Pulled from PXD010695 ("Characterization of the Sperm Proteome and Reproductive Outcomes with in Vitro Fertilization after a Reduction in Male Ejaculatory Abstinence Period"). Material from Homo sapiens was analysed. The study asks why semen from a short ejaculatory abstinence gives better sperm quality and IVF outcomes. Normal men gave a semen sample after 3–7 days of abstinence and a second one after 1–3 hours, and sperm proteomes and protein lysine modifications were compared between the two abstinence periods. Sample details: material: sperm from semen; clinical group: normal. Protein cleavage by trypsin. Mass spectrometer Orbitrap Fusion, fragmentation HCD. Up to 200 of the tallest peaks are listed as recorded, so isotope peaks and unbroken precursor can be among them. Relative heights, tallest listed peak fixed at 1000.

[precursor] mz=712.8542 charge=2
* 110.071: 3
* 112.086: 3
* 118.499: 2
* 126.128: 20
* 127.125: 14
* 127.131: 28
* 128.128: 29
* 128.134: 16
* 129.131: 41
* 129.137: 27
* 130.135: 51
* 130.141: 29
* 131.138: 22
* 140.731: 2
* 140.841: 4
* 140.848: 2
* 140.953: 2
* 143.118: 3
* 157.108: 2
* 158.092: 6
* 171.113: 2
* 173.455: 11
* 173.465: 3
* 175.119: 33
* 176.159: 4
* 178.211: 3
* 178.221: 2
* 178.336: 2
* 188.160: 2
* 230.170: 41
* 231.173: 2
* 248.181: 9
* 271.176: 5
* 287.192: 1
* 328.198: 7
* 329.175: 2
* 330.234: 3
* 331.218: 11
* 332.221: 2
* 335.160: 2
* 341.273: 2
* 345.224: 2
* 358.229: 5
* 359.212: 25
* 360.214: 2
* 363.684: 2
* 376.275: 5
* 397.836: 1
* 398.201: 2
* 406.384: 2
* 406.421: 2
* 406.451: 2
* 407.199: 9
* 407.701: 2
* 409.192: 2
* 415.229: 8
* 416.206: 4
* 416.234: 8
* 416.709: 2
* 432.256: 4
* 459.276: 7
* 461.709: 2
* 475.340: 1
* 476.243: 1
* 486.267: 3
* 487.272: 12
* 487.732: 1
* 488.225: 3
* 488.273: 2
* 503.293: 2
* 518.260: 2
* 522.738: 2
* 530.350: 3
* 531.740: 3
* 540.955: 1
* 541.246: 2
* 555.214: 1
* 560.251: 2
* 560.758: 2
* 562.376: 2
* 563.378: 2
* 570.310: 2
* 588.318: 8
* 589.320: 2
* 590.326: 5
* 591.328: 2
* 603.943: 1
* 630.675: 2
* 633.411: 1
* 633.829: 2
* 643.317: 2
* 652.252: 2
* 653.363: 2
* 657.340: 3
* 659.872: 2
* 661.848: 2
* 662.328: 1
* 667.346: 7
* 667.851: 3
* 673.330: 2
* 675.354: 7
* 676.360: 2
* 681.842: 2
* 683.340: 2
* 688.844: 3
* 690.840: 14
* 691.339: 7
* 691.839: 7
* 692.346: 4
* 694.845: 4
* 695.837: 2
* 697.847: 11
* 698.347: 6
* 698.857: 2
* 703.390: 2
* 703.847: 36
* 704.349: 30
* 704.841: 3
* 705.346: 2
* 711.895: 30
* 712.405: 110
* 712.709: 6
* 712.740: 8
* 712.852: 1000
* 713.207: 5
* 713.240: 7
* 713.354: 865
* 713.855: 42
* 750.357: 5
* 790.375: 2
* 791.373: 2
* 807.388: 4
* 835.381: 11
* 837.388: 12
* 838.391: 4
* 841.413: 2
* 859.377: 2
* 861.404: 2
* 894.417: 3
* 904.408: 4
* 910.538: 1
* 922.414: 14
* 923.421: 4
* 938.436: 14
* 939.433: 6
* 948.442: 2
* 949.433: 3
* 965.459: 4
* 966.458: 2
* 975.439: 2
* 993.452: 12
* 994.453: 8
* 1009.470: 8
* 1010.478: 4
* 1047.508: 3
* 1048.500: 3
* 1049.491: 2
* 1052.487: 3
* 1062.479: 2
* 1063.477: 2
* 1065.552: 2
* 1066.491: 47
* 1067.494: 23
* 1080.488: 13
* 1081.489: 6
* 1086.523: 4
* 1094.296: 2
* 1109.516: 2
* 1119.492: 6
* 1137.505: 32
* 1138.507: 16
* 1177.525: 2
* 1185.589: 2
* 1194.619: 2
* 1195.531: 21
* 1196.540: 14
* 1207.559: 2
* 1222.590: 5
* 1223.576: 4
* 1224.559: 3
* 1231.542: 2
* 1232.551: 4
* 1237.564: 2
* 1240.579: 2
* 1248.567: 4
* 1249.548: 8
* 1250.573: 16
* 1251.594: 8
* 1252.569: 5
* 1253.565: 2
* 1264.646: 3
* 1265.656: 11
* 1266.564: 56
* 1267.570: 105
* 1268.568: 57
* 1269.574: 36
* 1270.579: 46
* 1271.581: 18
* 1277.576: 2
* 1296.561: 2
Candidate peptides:
1. (+229.16)-EGATSC(+57.02)SASGIR | 99%
PTMs: a TMT 6/10/11-plex tag on the N-terminus and carbamidomethylation on C6 | Elemental formula: C53[13C]4H98N17[15N]O22S | Monoisotopic mass: 1423.6928 Da | Matched intensity: 76% | Backbone bonds with an ion: 11 of 11 | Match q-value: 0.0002 | Precursor neutral mass: 1423.694 Da | Residues the ladder does not order: none
Interpreted peaks:
712.852	precursor 2+
713.354	precursor 2+ iso1
130.135	reporter ion
1066.491	y11
713.855	precursor 2+ iso2
129.131	reporter ion
230.170	cleaved tag
703.847	precursor-H2O 2+
175.119	y1
1137.505	b10
704.349	precursor-H2O 2+ iso1
128.128	reporter ion
130.141	reporter ion
127.131	reporter ion
129.137	reporter ion
359.212	b1
1067.494	y11 iso1
131.138	reporter ion
126.128	reporter ion
1138.507	b10 iso1
128.134	reporter ion
127.125	reporter ion
938.436	y9
922.414	b7
1080.488	b9
487.272	b3
837.388	y8
993.452	b8
331.218	a1
835.381	b6
588.318	b4
1009.470	y10
994.453	b8 iso1
416.234	b2
415.229	y4-NH3
328.198	y3-NH3
675.354	b5
459.276	a3
1119.492	b10-H2O
1081.489	b9 iso1
939.433	y9 iso1
158.092	y1-NH3
271.176	y2-NH3
750.357	y7
590.326	y6
1010.478	y10 iso1
904.408	b7-H2O
965.459	a8
923.421	b7 iso1
807.388	a6
838.391	y8 iso1
432.256	y4
143.118	internal GI-CO
1052.487	a9
894.417	a7
486.267	y5-NH3
112.086	imm(R-NH3)
657.340	b5-H2O
231.173	cleaved tag iso1
171.113	internal GI
345.224	y3
503.293	y5
1062.479	b9-H2O
589.320	b4 iso1
157.108	y1-H2O
676.360	b5 iso1
570.310	b4-H2O
591.328	y6 iso1
360.214	b1 iso1
1063.477	b9-H2O iso1
966.458	a8 iso1
488.273	b3 iso1
1109.516	a10
975.439	b8-H2O
332.221	a1 iso1